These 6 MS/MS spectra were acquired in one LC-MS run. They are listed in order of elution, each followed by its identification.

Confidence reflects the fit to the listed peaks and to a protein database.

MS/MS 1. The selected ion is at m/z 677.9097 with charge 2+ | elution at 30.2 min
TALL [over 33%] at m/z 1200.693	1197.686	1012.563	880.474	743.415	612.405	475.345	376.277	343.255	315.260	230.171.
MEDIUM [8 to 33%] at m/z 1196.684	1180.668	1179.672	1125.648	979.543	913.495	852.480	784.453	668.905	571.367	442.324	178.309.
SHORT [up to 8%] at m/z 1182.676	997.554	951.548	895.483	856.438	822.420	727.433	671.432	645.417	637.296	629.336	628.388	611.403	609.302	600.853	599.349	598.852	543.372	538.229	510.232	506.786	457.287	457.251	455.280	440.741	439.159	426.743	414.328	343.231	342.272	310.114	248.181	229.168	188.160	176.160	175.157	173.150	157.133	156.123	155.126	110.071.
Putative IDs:
1) [TMT6plex]-IVEGDHVK[TMT6plex] (near certain)
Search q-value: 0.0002
Fragment matches:
y1	376.277
y2	475.345
y3	612.405
y4	727.433
y5	784.453
y6	913.495
y6(2+)	457.251
y7	1012.563
y7(2+)	506.786
b1	343.255
b2	442.324
b3	571.367
b4	628.388
b5	743.415
b6	880.474
b6(2+)	440.741
b7	979.543
y6-H2O	895.483
a1	315.260
a2	414.328
a3	543.372
a6	852.480
a7	951.548
prec-H2O(2+)	668.905
int GDH	310.114
int EGDH	439.159
immonium H	110.071
tag ion	230.171

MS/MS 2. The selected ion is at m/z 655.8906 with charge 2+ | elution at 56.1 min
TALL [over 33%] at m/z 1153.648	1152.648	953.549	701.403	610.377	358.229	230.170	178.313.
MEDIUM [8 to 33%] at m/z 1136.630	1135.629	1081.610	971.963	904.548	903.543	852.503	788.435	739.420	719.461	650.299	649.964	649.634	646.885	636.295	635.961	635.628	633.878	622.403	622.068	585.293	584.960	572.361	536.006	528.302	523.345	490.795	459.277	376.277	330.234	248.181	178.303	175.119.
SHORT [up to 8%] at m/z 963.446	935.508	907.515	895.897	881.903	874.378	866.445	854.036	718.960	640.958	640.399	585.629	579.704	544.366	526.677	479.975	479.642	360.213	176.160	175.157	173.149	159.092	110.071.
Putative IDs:
1) [TMT6plex]-QTLESFK[TMT6plex] (near certain)
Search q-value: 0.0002
Fragment matches:
y1	376.277
y2	523.345
y3	610.377
y4	739.420
y5	852.503
y6	953.549
b1	358.229
b2	459.277
b3	572.361
b4	701.403
b5	788.435
b6	935.508
a1	330.234
a3	544.366
a6	907.515
prec-H2O(2+)	646.885
tag ion	230.170

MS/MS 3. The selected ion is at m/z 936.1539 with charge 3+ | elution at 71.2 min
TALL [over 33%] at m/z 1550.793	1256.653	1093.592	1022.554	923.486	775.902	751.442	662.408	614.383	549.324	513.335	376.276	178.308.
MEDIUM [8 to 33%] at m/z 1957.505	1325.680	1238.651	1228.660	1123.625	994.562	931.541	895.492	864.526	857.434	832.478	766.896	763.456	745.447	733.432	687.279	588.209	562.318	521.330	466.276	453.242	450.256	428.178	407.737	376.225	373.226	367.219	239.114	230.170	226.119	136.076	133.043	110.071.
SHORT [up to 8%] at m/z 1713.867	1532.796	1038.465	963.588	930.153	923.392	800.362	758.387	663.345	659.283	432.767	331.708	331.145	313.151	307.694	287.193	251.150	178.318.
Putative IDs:
1) [TMT6plex]-GYVLTC[Carbamidomethyl]VAYPQSDC[Carbamidomethyl]VIHTHK[TMT6plex] (near certain)
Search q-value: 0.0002
Fragment matches:
y1	376.276
y2	513.335
y3	614.383
y3(2+)	307.694
y4	751.442
y4(2+)	376.225
y5	864.526
y5(2+)	432.767
y6	963.588
y7	1123.625
y7(2+)	562.318
y8	1238.651
y9	1325.680
y9(2+)	663.345
y11	1550.793
y11(2+)	775.902
y12	1713.867
y12(2+)	857.434
b1	287.193
b2	450.256
b3	549.324
b4	662.408
b5	763.456
b6	923.486
b7	1022.554
b8	1093.592
b9	1256.653
y4-H2O	733.432
y4-H2O(2+)	367.219
y11-H2O	1532.796
y11-H2O(2+)	766.896
b5-H2O	745.447
a3	521.330
a6	895.492
a7	994.562
a9	1228.660
prec-H2O(3+)	930.153
int PQ	226.119
int HT	239.114
int IH	251.150
int PQS	313.151
int C[Carbamidomethyl]VA	331.145
int PQSD	428.178
int PQSDC[Carbamidomethyl]	588.209
int PQSDC[Carbamidomethyl]V	687.279
immonium H	110.071
immonium C(cam)	133.043
immonium Y	136.076
tag ion	230.170

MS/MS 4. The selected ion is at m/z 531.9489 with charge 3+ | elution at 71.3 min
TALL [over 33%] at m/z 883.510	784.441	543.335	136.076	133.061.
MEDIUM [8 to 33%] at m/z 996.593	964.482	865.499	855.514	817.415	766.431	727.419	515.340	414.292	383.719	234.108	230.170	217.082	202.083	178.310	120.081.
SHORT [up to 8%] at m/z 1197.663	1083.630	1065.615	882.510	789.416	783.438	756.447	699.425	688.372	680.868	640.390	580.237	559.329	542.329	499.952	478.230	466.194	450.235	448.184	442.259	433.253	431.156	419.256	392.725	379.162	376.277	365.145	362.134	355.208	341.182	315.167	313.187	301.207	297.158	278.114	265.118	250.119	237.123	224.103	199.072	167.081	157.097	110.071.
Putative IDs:
1) [TMT6plex]-ALEPSGVISNYTN (near certain)
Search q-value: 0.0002
Fragment matches:
y1	133.061
y2	234.108
b1	301.207
b2	414.292
b3	543.335
b4	640.390
b5	727.419
b6	784.441
b7	883.510
b8	996.593
b9	1083.630
b10	1197.663
y2-NH3	217.082
y3-H2O	379.162
y5-H2O	580.237
b6-H2O	766.431
b7-H2O	865.499
b9-H2O	1065.615
a3	515.340
a5	699.425
a6	756.447
a7	855.514
int GV	157.097
int SN	202.083
int YT-CO	237.123
int NY-CO	250.119
int YT	265.118
int NY	278.114
int ISN-H2O	297.158
int ISN	315.167
int PSGV	341.182
int SNY	365.145
int SNYT	466.194
int ISNY	478.230
immonium Y	136.076
tag ion	230.170

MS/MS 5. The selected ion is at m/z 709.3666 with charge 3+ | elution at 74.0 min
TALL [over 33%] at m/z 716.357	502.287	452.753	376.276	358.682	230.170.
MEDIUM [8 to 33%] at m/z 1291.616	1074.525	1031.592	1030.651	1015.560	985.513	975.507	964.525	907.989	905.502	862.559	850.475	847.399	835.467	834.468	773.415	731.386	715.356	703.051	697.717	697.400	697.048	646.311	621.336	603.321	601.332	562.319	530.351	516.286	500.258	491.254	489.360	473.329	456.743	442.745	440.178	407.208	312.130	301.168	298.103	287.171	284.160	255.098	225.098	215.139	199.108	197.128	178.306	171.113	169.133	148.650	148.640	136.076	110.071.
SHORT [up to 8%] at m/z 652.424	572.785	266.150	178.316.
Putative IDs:
1) [TMT6plex]-FSHDPVSYEPVISHSPV (near certain)
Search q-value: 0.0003
Fragment matches:
y2	215.139
y8	835.467
b3	601.332
b3(2+)	301.168
b4	716.357
b4(2+)	358.682
b5(2+)	407.208
b6(2+)	456.743
b7(2+)	500.258
b9	1291.616
b9(2+)	646.311
y2-H2O	197.128
y3-H2O	284.160
y6-H2O	621.336
b7-H2O(2+)	491.254
b8-H2O(2+)	572.785
int SHS	312.130
immonium H	110.071
immonium Y	136.076
tag ion	230.170

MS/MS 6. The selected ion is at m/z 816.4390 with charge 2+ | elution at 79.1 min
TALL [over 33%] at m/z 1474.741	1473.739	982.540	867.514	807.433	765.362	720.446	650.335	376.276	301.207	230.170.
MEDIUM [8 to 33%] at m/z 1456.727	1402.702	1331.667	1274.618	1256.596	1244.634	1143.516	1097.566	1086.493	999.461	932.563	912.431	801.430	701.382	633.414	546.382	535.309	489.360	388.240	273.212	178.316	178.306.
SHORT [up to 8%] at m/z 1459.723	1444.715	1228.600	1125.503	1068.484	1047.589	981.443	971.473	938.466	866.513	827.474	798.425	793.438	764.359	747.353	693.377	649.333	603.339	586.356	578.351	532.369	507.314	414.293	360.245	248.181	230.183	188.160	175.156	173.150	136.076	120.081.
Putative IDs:
1) [TMT6plex]-ASFDDFSSGLK[TMT6plex] (near certain)
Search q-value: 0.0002
Fragment matches:
y1	376.276
y2	489.360
y3	546.382
y4	633.414
y5	720.446
y6	867.514
y7	982.540
y8	1097.566
y9	1244.634
y10	1331.667
b1	301.207
b2	388.240
b3	535.309
b4	650.335
b5	765.362
b6	912.431
b7	999.461
b8	1086.493
b9	1143.516
b10	1256.596
b5-H2O	747.353
b7-H2O	981.443
b8-H2O	1068.484
b9-H2O	1125.503
a1	273.212
a2	360.245
a3	507.314
a7	971.473
a10	1228.600
prec-H2O(2+)	807.433
immonium F	120.081
tag ion	230.170

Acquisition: The sample was prepared from Arabidopsis thaliana. Peptides were generated by digestion with trypsin. Which instrument and fragmentation? Orbitrap Fusion Lumos and HCD.